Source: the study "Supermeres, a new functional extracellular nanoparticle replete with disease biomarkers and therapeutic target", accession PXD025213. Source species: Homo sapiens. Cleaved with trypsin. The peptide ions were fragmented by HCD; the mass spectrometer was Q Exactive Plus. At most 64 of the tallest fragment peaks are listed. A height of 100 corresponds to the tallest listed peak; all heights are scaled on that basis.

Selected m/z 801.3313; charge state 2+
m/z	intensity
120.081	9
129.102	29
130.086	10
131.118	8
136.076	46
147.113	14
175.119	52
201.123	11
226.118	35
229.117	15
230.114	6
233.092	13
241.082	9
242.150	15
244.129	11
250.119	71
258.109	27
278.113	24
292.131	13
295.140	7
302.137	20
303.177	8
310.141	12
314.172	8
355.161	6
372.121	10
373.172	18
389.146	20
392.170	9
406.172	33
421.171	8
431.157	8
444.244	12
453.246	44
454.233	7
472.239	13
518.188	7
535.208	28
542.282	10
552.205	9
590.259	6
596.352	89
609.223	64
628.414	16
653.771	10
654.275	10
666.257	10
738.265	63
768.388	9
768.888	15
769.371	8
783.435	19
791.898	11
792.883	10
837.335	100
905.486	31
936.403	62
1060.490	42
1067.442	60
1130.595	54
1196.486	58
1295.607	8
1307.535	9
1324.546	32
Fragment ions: 136.08: imm Y, 175.12: y1, 201.12: int. VE-CO, 229.12: int. VE, 230.11: int. QE-CO, 250.12: a2, 258.11: int. QE, 278.11: b2, 292.13: int. YQ, 389.15: b3-NH3, 392.17: y3, 406.17: b3, 421.17: int. YQE, 518.19: b4-NH3, 552.21: y4, 609.22: y5, 653.77: y11-H2O++, 654.28: y11-H2O++ isotope, 666.26: b5, 738.27: y6, 837.34: y7, 936.40: y8, 1067.44: y9, 1196.49: y10, 1324.55: y11
Best hit: NYQEMVVEGC[Carbamidomethyl]GC[Carbamidomethyl]R - 99%
Formula: C63H100N20O23S3
Precursor error: +3.0 ppm
Intensity explained: 54%
Bond coverage: 10 of 12
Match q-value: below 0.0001
Source protein: Bone morphogenetic protein 4 (BMP4, P12644)
Observed mass: 1600.648 Da